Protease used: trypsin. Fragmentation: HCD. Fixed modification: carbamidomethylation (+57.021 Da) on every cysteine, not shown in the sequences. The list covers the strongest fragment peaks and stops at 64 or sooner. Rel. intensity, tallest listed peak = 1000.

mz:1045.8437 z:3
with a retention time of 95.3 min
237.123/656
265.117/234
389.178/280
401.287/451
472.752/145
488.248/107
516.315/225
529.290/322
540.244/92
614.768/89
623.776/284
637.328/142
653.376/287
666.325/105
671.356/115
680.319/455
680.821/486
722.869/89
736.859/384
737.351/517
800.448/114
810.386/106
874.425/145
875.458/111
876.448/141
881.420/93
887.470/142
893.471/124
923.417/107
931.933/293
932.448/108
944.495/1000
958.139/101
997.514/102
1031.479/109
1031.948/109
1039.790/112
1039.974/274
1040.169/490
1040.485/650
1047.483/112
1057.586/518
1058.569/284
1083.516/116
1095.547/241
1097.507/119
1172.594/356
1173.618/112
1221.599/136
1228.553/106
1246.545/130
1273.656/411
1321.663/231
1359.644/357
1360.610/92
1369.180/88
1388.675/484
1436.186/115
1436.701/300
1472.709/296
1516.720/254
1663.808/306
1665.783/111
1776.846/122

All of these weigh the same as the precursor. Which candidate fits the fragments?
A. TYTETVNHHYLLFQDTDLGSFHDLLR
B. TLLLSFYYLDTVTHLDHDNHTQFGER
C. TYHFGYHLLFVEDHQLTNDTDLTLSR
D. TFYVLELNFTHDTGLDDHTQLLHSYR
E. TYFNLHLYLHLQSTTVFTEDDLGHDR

A
Matched b and y ions by option: 28 for A, 2 for B, 2 for C, 1 for D and 2 for E.

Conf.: 99%
Ions assigned: 401.29 -> y3, 516.32 -> y4, 653.38 -> y5, 800.45 -> y6, 887.47 -> y7, 944.50 -> y8, 472.75 -> y8 2+, 1057.59 -> y9, 529.29 -> y9 2+, 1172.59 -> y10, 1273.66 -> y11, 637.33 -> y11 2+, 1388.68 -> y12, 1516.72 -> y13, 1663.81 -> y14, 1095.55 -> y18 2+, 1436.19 -> y24 2+, 265.12 -> b2, 1246.55 -> b10, 623.78 -> b10 2+, 1359.64 -> b11, 680.32 -> b11 2+, 1472.71 -> b12, 736.86 -> b12 2+, 810.39 -> b13 2+, 874.43 -> b14 2+, 931.93 -> b15 2+, 1039.97 -> b17 2+, 1228.55 -> b10-H2O, 614.77 -> b10-H2O 2+, 923.42 -> b15-NH3 2+, 1031.48 -> b17-NH3 2+, 237.12 -> a2, 1040.17 -> prec-NH3 3+, 680.82 -> b11 2+ isotope, 1040.49 -> b17 2+ isotope